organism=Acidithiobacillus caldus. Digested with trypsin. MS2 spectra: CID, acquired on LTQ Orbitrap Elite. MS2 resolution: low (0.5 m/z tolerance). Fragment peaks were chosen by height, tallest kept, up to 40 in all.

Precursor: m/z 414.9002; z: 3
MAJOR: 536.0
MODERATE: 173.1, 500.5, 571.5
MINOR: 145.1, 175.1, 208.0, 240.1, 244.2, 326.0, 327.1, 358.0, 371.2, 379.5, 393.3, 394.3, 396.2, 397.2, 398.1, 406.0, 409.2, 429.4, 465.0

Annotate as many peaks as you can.
a2: 145.1
b2: 173.1
y8++: 465.0
y9++: 500.5
y10++: 536.0
y11++: 571.5

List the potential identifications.
TAAAAVTEQPRK
Conf.: 99%

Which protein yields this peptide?
Uncharacterized protein (BAE27_06965, A0A1E7YNC0), residues 14 to 25.

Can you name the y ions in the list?
y8, y9, y10 and y11.